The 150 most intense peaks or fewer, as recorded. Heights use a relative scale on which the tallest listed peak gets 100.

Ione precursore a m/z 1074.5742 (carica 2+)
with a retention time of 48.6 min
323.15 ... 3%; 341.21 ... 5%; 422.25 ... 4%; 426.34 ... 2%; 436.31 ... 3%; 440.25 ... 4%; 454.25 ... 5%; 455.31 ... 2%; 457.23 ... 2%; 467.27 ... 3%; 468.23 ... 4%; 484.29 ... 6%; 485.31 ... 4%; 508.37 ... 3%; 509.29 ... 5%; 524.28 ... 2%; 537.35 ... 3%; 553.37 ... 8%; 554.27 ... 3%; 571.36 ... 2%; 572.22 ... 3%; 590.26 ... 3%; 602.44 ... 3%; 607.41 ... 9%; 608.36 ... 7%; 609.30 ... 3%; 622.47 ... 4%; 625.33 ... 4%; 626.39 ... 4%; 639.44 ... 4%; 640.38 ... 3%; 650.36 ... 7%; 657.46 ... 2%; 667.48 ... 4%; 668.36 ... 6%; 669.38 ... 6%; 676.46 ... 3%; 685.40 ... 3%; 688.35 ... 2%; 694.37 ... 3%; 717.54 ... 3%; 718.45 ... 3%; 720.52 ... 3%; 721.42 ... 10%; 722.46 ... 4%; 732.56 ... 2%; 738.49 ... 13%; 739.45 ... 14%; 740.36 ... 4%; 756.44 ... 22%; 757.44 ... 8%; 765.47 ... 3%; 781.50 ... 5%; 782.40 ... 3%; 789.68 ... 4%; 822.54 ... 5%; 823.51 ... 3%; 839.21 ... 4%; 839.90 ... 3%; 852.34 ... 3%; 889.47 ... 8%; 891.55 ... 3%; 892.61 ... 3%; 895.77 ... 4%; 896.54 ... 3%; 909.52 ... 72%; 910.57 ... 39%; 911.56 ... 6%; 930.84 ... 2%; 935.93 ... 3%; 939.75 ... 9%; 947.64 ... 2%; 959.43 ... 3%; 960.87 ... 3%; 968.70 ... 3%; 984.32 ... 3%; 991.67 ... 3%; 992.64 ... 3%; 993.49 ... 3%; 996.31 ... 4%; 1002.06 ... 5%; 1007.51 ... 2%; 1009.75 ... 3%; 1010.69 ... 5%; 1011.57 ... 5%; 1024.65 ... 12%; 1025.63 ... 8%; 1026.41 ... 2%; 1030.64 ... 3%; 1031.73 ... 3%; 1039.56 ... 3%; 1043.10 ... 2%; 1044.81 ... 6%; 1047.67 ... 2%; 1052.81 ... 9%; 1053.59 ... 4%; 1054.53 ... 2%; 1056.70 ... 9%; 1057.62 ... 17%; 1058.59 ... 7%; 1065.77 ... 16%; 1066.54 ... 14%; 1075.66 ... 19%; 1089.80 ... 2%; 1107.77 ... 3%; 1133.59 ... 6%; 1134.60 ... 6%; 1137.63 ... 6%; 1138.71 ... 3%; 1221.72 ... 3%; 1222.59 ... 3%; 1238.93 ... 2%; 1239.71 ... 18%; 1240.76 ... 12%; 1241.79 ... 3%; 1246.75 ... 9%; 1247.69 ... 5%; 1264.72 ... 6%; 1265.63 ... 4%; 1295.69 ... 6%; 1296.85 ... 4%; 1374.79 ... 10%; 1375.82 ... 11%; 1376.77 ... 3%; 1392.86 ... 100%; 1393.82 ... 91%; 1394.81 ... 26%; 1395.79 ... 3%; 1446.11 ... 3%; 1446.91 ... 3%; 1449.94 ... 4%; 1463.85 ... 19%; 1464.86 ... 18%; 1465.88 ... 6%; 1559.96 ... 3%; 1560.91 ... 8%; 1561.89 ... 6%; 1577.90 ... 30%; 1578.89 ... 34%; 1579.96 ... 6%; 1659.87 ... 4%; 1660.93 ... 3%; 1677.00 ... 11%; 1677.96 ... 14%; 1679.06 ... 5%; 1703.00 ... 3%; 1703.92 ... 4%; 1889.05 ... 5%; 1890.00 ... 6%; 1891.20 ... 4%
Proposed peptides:
  TGLSIVNAPGTIDSGYRGEIK	very high, 99%
Formula: C93H154N26O32; Theoretical neutral mass: 2147.1222 Da; Precursor error: +5.4 ppm; Matched intensity: 56%; Backbone bonds with an ion: 13 of 20; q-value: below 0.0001; Source protein: Deoxyuridine 5'-triphosphate nucleotidohydrolase (dut, U1GJK8); Position in protein: 68-88; Protein's organism: Cutibacterium granulosum
Labelled peaks: 341.21 (b4-18) | 553.37 (b6-18) | 554.27 (b6-18 isotope) | 571.36 (b6) | 602.44 (y5) | 657.46 (a7) | 667.48 (b7-18) | 668.36 (b7-17) | 685.40 (b7) | 738.49 (b8-18) | 739.45 (b8-17) | 740.36 (b8-17 isotope) | 756.44 (b8) | 757.44 (b8 isotope) | 765.47 (y6) | 822.54 (y7) | 823.51 (y7 isotope) | 891.55 (y8-18) | 909.52 (y8) | 1024.65 (y9) | 1025.63 (y9 isotope) | 1065.77 (precursor-18^2+) | 1107.77 (b12-17) | 1137.63 (y10) | 1138.71 (y10 isotope) | 1239.71 (b13) | 1240.76 (b13 isotope) | 1295.69 (y12) | 1296.85 (y12 isotope) | 1374.79 (y13-18) | 1375.82 (y13-17) | 1376.77 (y13-17 isotope) | 1392.86 (y13) | 1393.82 (y13 isotope) | 1463.85 (y14) | 1464.86 (y14 isotope) | 1559.96 (y15-18) | 1560.91 (y15-17) | 1561.89 (y15-17 isotope) | 1577.90 (y15) | 1578.89 (y15 isotope) | 1677.00 (y16) | 1677.96 (y16 isotope) | 1703.00 (b17) | 1889.05 (b19) | 1890.00 (b19 isotope)

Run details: Organism: Cutibacterium granulosum DSM 20700. The protease used was trypsin. Note that the data were acquired on Orbitrap Fusion Lumos with CID fragmentation. The fragment scans are low resolution (about ±0.5 m/z).